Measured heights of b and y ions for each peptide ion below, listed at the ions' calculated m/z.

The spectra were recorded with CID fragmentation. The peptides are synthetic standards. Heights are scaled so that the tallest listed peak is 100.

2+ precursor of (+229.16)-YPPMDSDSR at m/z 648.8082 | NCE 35
232.609, 1 "y4++";
262.151, 91 "y2";
377.178, 1 "y3";
393.234, 55 "b1";
404.169, 1 "y7++";
452.695, 9 "y8++";
464.210, 34 "y4";
490.286, 4 "b2";
579.237, 3 "y5";
587.339, 2 "b3";
710.277, 2 "y6";
718.380, 5 "b4";
807.330, 8 "y7";
833.406, 53 "b5";
904.383, 95 "y8";
920.439, 3 "b6";
1035.465, 100 "b7";
1122.497, 4 "b8"

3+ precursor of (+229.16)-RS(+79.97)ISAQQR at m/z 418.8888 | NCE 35
175.119, 2 "y1";
193.639, 2 "b1++";
277.138, 6 "b2++";
333.681, 1 "b3++";
377.197, 2 "b4++";
386.271, 100 "b1";
412.715, 11 "b5++";
431.236, 2 "y3";
476.744, 1 "b6++";
502.273, 5 "y4";
540.774, 2 "b7++";
589.305, 6 "y5";
702.389, 3 "y6"

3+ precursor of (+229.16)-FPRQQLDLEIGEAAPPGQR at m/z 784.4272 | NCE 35
277.656, 3 "y5++";
315.700, 2 "b3++";
377.239, 9 "b1";
379.729, 1 "b4++";
443.758, 4 "b5++";
457.252, 6 "y4";
474.291, 1 "b2";
498.267, 1 "y10++";
500.301, 5 "b6++";
554.305, 58 "y5";
557.814, 100 "b7++";
614.356, 13 "b8++";
619.330, 2 "y12++";
625.342, 23 "y6";
630.393, 2 "b3";
676.844, 2 "y13++";
678.877, 89 "b9++";
696.379, 34 "y7";
733.386, 3 "y14++";
735.419, 35 "b10++";
758.451, 9 "b4";
763.930, 52 "b11++";
797.415, 1 "y15++";
825.421, 11 "y8";
828.451, 38 "b12++";
861.444, 2 "y16++";
863.970, 69 "b13++";
882.443, 47 "y9";
886.510, 4 "b5";
899.488, 45 "b14++";
939.495, 3 "y17++";
948.015, 3 "b15++";
988.021, 23 "y18++";
995.527, 21 "y10";
996.541, 10 "b16++";
999.594, 2 "b6";
1089.081, 12 "b18++";
1114.621, 4 "b7";
1124.569, 6 "y11";
1227.705, 2 "b8";
1237.654, 34 "y12";
1352.680, 2 "y13";
1356.747, 6 "b9";
1797.970, 4 "b14"

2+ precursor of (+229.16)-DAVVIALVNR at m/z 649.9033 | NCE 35
289.162, 4 "y2";
345.197, 64 "b1";
388.230, 24 "y3";
416.234, 54 "b2";
501.314, 11 "y4";
515.303, 83 "b3";
572.352, 31 "y5";
614.371, 96 "b4";
685.436, 47 "y6";
727.455, 64 "b5";
784.504, 80 "y7";
798.492, 100 "b6";
883.572, 47 "y8";
911.576, 57 "b7";
954.609, 71 "y9";
1010.645, 22 "b8";
1124.688, 15 "b9"

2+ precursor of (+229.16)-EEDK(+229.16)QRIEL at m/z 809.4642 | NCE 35
359.213, 9 "b1";
488.255, 13 "b2";
508.327, 41 "y6++";
530.330, 5 "y4";
544.803, 3 "b5++";
565.840, 12 "y7++";
603.282, 96 "b3";
622.854, 37 "b6++";
630.361, 28 "y8++";
658.388, 7 "y5";
679.396, 15 "b7++";
743.917, 100 "b8++";
960.540, 4 "b4";
1015.646, 84 "y6";
1088.599, 5 "b5";
1130.673, 10 "y7";
1259.716, 8 "y8"

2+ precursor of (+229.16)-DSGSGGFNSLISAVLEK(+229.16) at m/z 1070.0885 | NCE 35
345.197, 14 "b1";
376.276, 40 "y1";
432.229, 7 "b2";
489.251, 7 "b3";
505.318, 31 "y2";
576.283, 13 "b4";
618.402, 58 "y3";
633.304, 13 "b5";
690.326, 18 "b6";
717.471, 32 "y4";
788.508, 27 "y5";
837.394, 22 "b7";
854.478, 3 "y15++";
875.540, 100 "y6";
951.437, 34 "b8";
988.624, 45 "y7";
1038.469, 30 "b9";
1101.708, 17 "y8";
1151.553, 49 "b10";
1188.740, 21 "y9";
1264.637, 62 "b11";
1302.783, 21 "y10";
1351.669, 16 "b12";
1422.706, 18 "b13";
1449.851, 6 "y11";
1506.873, 7 "y12";
1521.775, 34 "b14";
1563.894, 9 "y13";
1634.859, 15 "b15";
1650.926, 5 "y14";
1707.948, 7 "y15";
1763.901, 18 "b16";
1794.980, 15 "y16"